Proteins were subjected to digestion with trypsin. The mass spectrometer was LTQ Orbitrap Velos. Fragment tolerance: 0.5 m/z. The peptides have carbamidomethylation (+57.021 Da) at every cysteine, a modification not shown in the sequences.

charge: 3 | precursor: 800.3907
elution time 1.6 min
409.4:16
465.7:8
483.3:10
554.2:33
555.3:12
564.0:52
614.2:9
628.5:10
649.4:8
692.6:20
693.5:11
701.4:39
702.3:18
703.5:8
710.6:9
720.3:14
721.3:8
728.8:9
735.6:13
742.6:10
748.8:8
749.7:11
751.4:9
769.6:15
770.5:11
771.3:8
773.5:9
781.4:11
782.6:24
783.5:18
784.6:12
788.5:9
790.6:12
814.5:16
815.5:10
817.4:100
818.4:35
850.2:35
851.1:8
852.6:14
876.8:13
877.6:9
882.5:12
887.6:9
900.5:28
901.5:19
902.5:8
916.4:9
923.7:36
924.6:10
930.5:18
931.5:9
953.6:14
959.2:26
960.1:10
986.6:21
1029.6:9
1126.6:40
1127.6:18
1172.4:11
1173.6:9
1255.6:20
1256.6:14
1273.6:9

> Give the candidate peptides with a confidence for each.
- [Gln->pyro-Glu]-QELEAFIEQTTPVLPASEEER [0.99]

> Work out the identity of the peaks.
409.4: y7 2+, 483.3: b4, 554.2: b5, 555.3: b5 iso1, 564.0: y10 2+, 628.5: b11-H2O 2+, 649.4: y5, 701.4: b6, 735.6: b13 2+, 814.5: b7, 815.5: b7 iso1, 817.4: y7, 818.4: y7 iso1, 850.2: y15 2+, 923.7: y16 2+, 930.5: y8, 931.5: y8 iso1, 959.2: y17 2+, 1029.6: y9, 1126.6: y10, 1127.6: y10 iso1, 1255.6: b11-H2O, 1256.6: b11-H2O iso1, 1273.6: b11

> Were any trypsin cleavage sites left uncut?
No missed cleavages.

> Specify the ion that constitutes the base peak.
The identity of the m/z 817.4 peak is y7: the last 7 residues (PASEEER), charge 1+.